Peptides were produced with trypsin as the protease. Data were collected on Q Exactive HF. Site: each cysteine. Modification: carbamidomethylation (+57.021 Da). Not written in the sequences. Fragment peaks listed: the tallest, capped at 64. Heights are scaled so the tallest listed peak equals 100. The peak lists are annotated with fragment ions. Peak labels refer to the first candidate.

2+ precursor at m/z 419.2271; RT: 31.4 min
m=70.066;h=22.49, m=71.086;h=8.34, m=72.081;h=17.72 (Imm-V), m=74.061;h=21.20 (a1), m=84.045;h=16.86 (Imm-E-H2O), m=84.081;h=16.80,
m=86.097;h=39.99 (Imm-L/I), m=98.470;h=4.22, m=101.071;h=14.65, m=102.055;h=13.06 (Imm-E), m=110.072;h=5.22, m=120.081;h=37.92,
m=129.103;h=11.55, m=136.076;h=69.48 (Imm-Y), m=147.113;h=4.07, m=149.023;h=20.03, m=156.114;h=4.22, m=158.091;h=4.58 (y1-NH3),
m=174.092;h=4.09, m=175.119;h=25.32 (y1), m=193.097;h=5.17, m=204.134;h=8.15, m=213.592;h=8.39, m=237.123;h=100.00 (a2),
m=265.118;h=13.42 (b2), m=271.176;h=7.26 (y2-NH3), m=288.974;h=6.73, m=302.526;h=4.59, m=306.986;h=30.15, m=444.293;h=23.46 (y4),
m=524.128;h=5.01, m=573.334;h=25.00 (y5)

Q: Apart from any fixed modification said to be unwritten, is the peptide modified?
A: No, none.

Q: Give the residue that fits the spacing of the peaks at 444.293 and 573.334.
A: The spacing of 129.041 matches glutamate (E), whose residue mass is 129.043.

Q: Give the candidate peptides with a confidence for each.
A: TYEGVIR
Reliability: 0.90

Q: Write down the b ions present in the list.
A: b2.